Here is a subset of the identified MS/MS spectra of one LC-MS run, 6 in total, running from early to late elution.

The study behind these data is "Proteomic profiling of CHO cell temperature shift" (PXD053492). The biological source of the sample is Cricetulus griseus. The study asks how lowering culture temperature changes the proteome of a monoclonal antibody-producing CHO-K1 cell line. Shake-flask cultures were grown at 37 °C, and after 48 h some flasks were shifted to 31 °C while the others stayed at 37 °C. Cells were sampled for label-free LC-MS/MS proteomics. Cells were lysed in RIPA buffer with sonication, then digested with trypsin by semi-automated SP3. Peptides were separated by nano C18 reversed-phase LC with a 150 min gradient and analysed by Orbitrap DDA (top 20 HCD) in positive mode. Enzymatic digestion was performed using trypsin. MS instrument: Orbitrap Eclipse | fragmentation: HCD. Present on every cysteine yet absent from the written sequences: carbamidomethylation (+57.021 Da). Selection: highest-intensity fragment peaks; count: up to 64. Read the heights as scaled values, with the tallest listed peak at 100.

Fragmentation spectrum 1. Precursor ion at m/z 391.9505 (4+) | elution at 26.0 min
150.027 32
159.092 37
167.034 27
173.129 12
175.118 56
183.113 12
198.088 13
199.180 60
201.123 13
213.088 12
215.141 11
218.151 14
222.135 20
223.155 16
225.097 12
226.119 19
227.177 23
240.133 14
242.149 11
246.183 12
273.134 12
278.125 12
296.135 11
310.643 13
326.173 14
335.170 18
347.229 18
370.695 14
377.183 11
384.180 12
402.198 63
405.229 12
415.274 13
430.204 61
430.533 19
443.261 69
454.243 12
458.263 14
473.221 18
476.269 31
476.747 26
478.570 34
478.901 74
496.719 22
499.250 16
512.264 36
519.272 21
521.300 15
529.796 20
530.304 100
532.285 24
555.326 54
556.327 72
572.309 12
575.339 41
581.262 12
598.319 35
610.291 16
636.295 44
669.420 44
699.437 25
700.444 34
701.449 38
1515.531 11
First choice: LQNWAHEKDPQAK [0.90]
PTMs: none | Neutral mass: 1563.773 Da
Identified fragments:
150.027 32 ?
159.092 37 Imm-W
167.034 27 ?
173.129 12 ?
175.118 56 ?
183.113 12 ?
198.088 13 ?
199.180 60 ?
201.123 13 y2-NH3
213.088 12 ?
215.141 11 ?
218.151 14 y2
222.135 20 y4^2
223.155 16 ?
225.097 12 ?
226.119 19 ?
227.177 23 ?
240.133 14 ?
242.149 11 b2
246.183 12 ?
273.134 12 ?
278.125 12 ?
296.135 11 ?
310.643 13 ?
326.173 14 ?
335.170 18 ?
347.229 18 ?
370.695 14 ?
377.183 11 ?
384.180 12 ?
402.198 63 ?
405.229 12 ?
415.274 13 ?
430.204 61 ?
430.533 19 ?
443.261 69 y4
454.243 12 ?
458.263 14 ?
473.221 18 ?
476.269 31 ?
476.747 26 y8^2
478.570 34 ?
478.901 74 ?
496.719 22 ?
499.250 16 ?
512.264 36 y9^2
519.272 21 ?
521.300 15 ?
529.796 20 ?
530.304 100 ?
532.285 24 ?
555.326 54 ?
556.327 72 ?
572.309 12 ?
575.339 41 ?
581.262 12 ?
598.319 35 ?
610.291 16 b10^2
636.295 44 ?
669.420 44 ?
699.437 25 ?
700.444 34 ?
701.449 38 ?
1515.531 11 ?

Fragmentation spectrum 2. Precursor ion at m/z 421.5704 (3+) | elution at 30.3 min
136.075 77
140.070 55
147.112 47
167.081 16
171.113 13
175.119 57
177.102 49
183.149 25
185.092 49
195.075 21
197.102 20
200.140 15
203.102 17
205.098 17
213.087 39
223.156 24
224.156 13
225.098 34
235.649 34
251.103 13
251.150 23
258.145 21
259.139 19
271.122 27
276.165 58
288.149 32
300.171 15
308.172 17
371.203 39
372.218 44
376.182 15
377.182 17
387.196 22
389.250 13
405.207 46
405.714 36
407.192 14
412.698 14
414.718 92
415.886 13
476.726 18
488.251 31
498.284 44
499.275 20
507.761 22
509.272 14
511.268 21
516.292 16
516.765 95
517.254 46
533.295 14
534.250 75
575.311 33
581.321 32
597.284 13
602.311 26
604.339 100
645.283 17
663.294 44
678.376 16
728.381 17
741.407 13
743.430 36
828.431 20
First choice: IKYDPIKEEK [0.98]
PTMs: none | Organism: Cricetulus griseus | Neutral mass: 1261.689 Da
Identified fragments:
136.075 77 Imm-Y
140.070 55 ?
147.112 47 y1
167.081 16 ?
171.113 13 ?
175.119 57 ?
177.102 49 ?
183.149 25 ?
185.092 49 ?
195.075 21 ?
197.102 20 ?
200.140 15 ?
203.102 17 y3^2
205.098 17 ?
213.087 39 ?
223.156 24 ?
224.156 13 ?
225.098 34 ?
235.649 34 ?
251.103 13 ?
251.150 23 ?
258.145 21 y2-H2O
259.139 19 ?
271.122 27 ?
276.165 58 ?
288.149 32 ?
300.171 15 ?
308.172 17 ?
371.203 39 ?
372.218 44 y6^2
376.182 15 ?
377.182 17 ?
387.196 22 ?
389.250 13 ?
405.207 46 ?
405.714 36 ?
407.192 14 ?
412.698 14 ?
414.718 92 ?
415.886 13 ?
476.726 18 ?
488.251 31 ?
498.284 44 ?
499.275 20 ?
507.761 22 ?
509.272 14 ?
511.268 21 y8^2
516.292 16 ?
516.765 95 ?
517.254 46 ?
533.295 14 y4
534.250 75 ?
575.311 33 y9^2
581.321 32 ?
597.284 13 ?
602.311 26 ?
604.339 100 ?
645.283 17 ?
663.294 44 ?
678.376 16 ?
728.381 17 ?
741.407 13 ?
743.430 36 y6
828.431 20 ?

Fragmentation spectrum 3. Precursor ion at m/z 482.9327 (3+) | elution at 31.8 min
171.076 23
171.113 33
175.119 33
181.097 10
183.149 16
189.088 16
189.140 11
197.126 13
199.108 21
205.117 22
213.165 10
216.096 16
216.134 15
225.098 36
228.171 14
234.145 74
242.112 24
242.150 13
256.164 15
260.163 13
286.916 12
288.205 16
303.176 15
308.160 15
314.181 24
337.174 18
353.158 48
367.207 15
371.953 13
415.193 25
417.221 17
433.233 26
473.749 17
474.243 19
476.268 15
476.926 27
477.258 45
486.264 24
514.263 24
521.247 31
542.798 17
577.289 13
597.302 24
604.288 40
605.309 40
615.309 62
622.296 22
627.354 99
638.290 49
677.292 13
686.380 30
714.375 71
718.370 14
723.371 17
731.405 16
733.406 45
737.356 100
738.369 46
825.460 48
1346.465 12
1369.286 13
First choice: REEVTVKEIESK [0.99]
PTMs: none | Organism: Cricetulus griseus | Neutral mass: 1445.776 Da
Identified fragments:
171.076 23 ?
171.113 33 ?
175.119 33 ?
181.097 10 ?
183.149 16 ?
189.088 16 ?
189.140 11 ?
197.126 13 ?
199.108 21 ?
205.117 22 ?
213.165 10 ?
216.096 16 ?
216.134 15 y2-H2O
225.098 36 ?
228.171 14 ?
234.145 74 y2
242.112 24 ?
242.150 13 ?
256.164 15 ?
260.163 13 ?
286.916 12 ?
288.205 16 ?
303.176 15 ?
308.160 15 b5^2
314.181 24 ?
337.174 18 ?
353.158 48 ?
367.207 15 y6^2
371.953 13 ?
415.193 25 b3
417.221 17 ?
433.233 26 ?
473.749 17 ?
474.243 19 ?
476.268 15 y4
476.926 27 parent-H2O^3
477.258 45 parent-NH3^3
486.264 24 b8^2
514.263 24 b4
521.247 31 ?
542.798 17 b9^2
577.289 13 ?
597.302 24 b5-H2O
604.288 40 ?
605.309 40 y5
615.309 62 b5
622.296 22 ?
627.354 99 ?
638.290 49 ?
677.292 13 ?
686.380 30 a6
714.375 71 b6
718.370 14 ?
723.371 17 ?
731.405 16 ?
733.406 45 y6
737.356 100 ?
738.369 46 ?
825.460 48 b7-NH3
1346.465 12 ?
1369.286 13 ?

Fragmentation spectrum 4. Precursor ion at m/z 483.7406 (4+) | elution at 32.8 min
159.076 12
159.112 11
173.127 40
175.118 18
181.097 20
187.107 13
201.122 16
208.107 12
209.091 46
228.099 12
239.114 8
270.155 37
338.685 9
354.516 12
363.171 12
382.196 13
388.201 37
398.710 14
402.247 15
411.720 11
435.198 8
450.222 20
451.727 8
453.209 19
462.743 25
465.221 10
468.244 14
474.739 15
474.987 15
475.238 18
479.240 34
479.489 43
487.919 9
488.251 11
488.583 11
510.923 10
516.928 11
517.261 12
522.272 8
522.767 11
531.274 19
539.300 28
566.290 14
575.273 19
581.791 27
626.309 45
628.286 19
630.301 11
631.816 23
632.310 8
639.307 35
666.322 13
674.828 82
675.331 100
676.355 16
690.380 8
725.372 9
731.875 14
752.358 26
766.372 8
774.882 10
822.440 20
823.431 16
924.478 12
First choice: QPGTSLADTHTFHHQVR [0.99]
PTMs: none | Neutral mass: 1930.933 Da
Identified fragments:
159.076 12 internal GT
159.112 11 ?
173.127 40 internal SL-CO
175.118 18 y1
181.097 20 ?
187.107 13 ?
201.122 16 internal SL
208.107 12 b2-H2O
209.091 46 b2-NH3
228.099 12 ?
239.114 8 internal TH
270.155 37 y4^2
338.685 9 y5^2
354.516 12 y8^3
363.171 12 ?
382.196 13 ?
388.201 37 y9^3
398.710 14 ?
402.247 15 y3
411.720 11 ?
435.198 8 ?
450.222 20 y11^3
451.727 8 y16^4
453.209 19 b5-H2O
462.743 25 y7^2
465.221 10 b13^3
468.244 14 ?
474.739 15 ?
474.987 15 ?
475.238 18 ?
479.240 34 parent-H2O^4
479.489 43 parent-NH3^4
487.919 9 y12^3
488.251 11 y12^3 13C
488.583 11 y12^3 13C2
510.923 10 ?
516.928 11 y13^3
517.261 12 y13^3 13C
522.272 8 y4-NH3
522.767 11 y8-NH3^2
531.274 19 y8^2
539.300 28 y4
566.290 14 b6-H2O
575.273 19 ?
581.791 27 y9^2
626.309 45 ?
628.286 19 ?
630.301 11 y10-H2O^2
631.816 23 ?
632.310 8 ?
639.307 35 y10^2
666.322 13 y11-NH3^2
674.828 82 y11^2
675.331 100 y11^2 13C
676.355 16 y5
690.380 8 ?
725.372 9 ?
731.875 14 ?
752.358 26 b8-H2O
766.372 8 y13-NH3^2
774.882 10 y13^2
822.440 20 ?
823.431 16 y6
924.478 12 y7
Probable second peptide in the scan: AQQHYPVSAGYTK, charge 3, m/z 483.91; its peaks: 468.24 [y4], 626.31 [y6], 628.29 [b5], 822.44 [y8]

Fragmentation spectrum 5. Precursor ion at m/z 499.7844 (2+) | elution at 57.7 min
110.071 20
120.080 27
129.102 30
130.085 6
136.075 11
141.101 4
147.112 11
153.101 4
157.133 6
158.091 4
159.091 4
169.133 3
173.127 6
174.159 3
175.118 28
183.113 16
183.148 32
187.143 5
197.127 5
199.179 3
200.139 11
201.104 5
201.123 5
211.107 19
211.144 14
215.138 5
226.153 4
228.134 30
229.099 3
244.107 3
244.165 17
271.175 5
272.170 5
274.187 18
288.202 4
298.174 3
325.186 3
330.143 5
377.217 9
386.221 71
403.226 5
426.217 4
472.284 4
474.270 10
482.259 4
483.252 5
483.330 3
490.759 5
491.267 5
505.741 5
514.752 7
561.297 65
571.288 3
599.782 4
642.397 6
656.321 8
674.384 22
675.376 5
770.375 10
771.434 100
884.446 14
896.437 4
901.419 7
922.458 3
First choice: LNPLSAEVR [0.99]
PTMs: none | Neutral mass: 997.554 Da
Identified fragments:
110.071 20 ?
120.080 27 ?
129.102 30 ?
130.085 6 ?
136.075 11 ?
141.101 4 ?
147.112 11 ?
153.101 4 ?
157.133 6 ?
158.091 4 y1-NH3
159.091 4 ?
169.133 3 ?
173.127 6 internal LS-CO
174.159 3 ?
175.118 28 y1
183.113 16 internal LS-H2O
183.148 32 internal PL-CO
187.143 5 ?
197.127 5 ?
199.179 3 ?
200.139 11 a2
201.104 5 ?
201.123 5 internal LS
211.107 19 b2-NH3
211.144 14 internal PL
215.138 5 ?
226.153 4 ?
228.134 30 b2
229.099 3 ?
244.107 3 ?
244.165 17 ?
271.175 5 ?
272.170 5 ?
274.187 18 y2
288.202 4 ?
298.174 3 internal PLS
325.186 3 b3
330.143 5 ?
377.217 9 y7-H2O^2
386.221 71 y7^2
403.226 5 y3
426.217 4 ?
472.284 4 ?
474.270 10 y4
482.259 4 ?
483.252 5 ?
483.330 3 ?
490.759 5 ?
491.267 5 parent-NH3^2
505.741 5 ?
514.752 7 ?
561.297 65 y5
571.288 3 ?
599.782 4 ?
642.397 6 ?
656.321 8 ?
674.384 22 y6
675.376 5 ?
770.375 10 ?
771.434 100 y7
884.446 14 ?
896.437 4 ?
901.419 7 ?
922.458 3 ?

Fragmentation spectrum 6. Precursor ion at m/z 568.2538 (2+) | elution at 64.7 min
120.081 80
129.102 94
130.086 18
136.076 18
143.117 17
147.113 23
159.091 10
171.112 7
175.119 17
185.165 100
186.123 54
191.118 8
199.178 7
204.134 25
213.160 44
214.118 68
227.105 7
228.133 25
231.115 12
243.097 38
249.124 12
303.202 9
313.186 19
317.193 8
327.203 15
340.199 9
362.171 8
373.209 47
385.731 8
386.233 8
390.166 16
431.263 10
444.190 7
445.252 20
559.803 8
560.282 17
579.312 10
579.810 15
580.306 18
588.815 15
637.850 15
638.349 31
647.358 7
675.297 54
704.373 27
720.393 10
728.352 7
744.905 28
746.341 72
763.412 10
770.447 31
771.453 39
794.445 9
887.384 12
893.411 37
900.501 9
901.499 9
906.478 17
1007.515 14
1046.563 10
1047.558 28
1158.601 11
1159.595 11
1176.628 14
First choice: [+42.0106]-AEFADDQAAR [0.99]
PTMs: acetylation on the N-terminus | Neutral mass: 1134.493 Da
Identified fragments:
120.081 80 Imm-F
129.102 94 ?
130.086 18 ?
136.076 18 ?
143.117 17 ?
147.113 23 ?
159.091 10 ?
171.112 7 ?
175.119 17 y1
185.165 100 ?
186.123 54 ?
191.118 8 ?
199.178 7 ?
204.134 25 ?
213.160 44 ?
214.118 68 ?
227.105 7 ?
228.133 25 ?
231.115 12 ?
243.097 38 b2
249.124 12 ?
303.202 9 ?
313.186 19 ?
317.193 8 y3
327.203 15 ?
340.199 9 ?
362.171 8 a3
373.209 47 ?
385.731 8 ?
386.233 8 ?
390.166 16 b3
431.263 10 ?
444.190 7 ?
445.252 20 y4
559.803 8 ?
560.282 17 y5
579.312 10 ?
579.810 15 ?
580.306 18 ?
588.815 15 ?
637.850 15 ?
638.349 31 ?
647.358 7 ?
675.297 54 ?
704.373 27 ?
720.393 10 ?
728.352 7 ?
744.905 28 ?
746.341 72 y7
763.412 10 ?
770.447 31 ?
771.453 39 ?
794.445 9 ?
887.384 12 ?
893.411 37 y8
900.501 9 ?
901.499 9 ?
906.478 17 ?
1007.515 14 ?
1046.563 10 ?
1047.558 28 ?
1158.601 11 ?
1159.595 11 ?
1176.628 14 ?
Probable second peptide in the scan: IVNVVQFEPNKGAVGK, charge 3, m/z 566.99; its peaks: 147.11 [y1], 204.13 [y2], 213.16 [b2], 303.20 [y3], 327.20 [b3], 431.26 [y5], 770.45 [y8], 1046.56 [y10]